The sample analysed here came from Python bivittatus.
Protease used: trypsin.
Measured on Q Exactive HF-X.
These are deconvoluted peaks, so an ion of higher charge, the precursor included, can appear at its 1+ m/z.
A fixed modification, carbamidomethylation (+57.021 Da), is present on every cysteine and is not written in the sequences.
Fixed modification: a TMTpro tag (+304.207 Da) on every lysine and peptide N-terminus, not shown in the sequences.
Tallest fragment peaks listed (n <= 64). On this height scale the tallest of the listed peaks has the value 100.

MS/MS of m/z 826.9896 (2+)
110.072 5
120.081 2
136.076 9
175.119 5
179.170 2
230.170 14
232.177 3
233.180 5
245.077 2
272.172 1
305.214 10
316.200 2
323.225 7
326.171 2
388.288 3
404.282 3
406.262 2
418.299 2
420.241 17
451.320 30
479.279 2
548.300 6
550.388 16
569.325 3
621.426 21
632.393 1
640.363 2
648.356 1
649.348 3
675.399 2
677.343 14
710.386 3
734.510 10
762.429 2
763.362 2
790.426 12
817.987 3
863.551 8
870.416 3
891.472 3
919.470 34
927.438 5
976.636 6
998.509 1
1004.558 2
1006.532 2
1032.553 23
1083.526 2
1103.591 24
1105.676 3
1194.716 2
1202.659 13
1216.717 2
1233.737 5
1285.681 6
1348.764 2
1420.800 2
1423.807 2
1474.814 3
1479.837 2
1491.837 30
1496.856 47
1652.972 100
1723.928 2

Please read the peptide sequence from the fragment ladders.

Neutral precursor mass: 1651.965 Da, from m/z 826.9896 at charge 2+.

Here is the y series, read from the C-terminus and starting from water plus a proton (19.018):
y1 451.320: +432.302 = K(+304.21)
y2 550.388: +99.068 = V
y3 621.426: +71.038 = A
y4 734.510: +113.084 = L/I
y5 863.551: +129.041 = E
y6 976.636: +113.085 = L/I
y7 1105.676: +129.040 = E
y8 1233.737: +128.061 = Q
How far from the last y ion to MH+? 419.23 = D with the terminal +304.21

b-ion ladder, read starting at the N-terminus, from a single proton (1.007):
b1 420.241: +419.234 = D with the terminal +304.21
b2 548.300: +128.059 = Q
b3 677.343: +129.043 = E
b4 790.426: +113.083 = L/I
b5 919.470: +129.044 = E
b6 1032.553: +113.083 = L/I
b7 1103.591: +71.038 = A
b8 1202.659: +99.068 = V
Difference between MH+ less water and the last b ion: 432.30 = K(+304.21)

The peptide in the match is DQELEIAVK, at 1651.964 Da by calculation. The mass differences alone cannot distinguish L from I.

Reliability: 99%
Peak labels:
mz,ion
305.214,whole tag
420.241,b1
451.320,y1
548.300,b2
550.388,y2
621.426,y3
649.348,a3
677.343,b3
734.510,y4
762.429,a4
790.426,b4
817.987,precursor-H2O^2
863.551,y5
891.472,a5
919.470,b5
976.636,y6
1004.558,a6
1032.553,b6
1103.591,b7
1105.676,y7
1202.659,b8
1216.717,y8-NH3
1233.737,y8
1652.972,precursor